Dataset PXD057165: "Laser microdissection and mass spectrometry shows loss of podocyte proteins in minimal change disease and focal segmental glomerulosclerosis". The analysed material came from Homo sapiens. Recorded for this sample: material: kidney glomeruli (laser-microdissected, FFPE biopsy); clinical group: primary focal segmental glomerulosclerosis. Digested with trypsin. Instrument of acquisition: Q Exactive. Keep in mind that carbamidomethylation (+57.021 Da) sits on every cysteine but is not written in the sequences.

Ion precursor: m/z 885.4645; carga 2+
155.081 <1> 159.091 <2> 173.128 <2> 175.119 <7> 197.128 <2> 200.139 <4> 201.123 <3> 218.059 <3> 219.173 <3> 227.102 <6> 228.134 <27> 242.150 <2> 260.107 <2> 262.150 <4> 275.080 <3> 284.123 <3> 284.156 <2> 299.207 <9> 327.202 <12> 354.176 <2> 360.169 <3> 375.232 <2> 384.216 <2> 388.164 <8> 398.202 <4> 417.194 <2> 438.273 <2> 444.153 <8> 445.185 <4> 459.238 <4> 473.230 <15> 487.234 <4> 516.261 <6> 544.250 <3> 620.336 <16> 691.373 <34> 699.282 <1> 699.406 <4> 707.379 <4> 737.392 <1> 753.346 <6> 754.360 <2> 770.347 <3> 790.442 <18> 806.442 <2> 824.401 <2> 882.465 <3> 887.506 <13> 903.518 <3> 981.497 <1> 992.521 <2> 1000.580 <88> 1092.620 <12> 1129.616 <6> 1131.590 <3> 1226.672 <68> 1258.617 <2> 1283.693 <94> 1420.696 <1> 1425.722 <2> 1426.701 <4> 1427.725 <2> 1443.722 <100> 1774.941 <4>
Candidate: GGLVCGPEPLVAGSTLSR (near certain, 99%)
Modifications: only the fixed ones
Precursor mass error: +0.2 ppm
Share of listed intensity explained: 82%
Backbone bonds with an ion: 13 of 17
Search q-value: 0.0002
Organism: Homo sapiens
Measured neutral mass: 1768.914 Da
Annotated peaks:
y14	1443.722
y13	1283.693
y10	1000.580
y12	1226.672
y7	691.373
b3	228.134
y8	790.442
y6	620.336
b4	327.202
a4	299.207
int. CGPE	444.153
y1	175.119
int. PE	227.102
y11	1129.616
a6	516.261
b5	487.234
a5	459.238
a3	200.139
y2	262.150
y14-17	1426.701
int. GPE	284.123
b8	770.347
y9	903.518
int. LS	201.123
b6	544.250
int. CG	218.059
int. LS-28	173.128
int. PLVAG	438.273
y3	375.232
y14-18	1425.722
int. VC	260.107
int. GP	155.081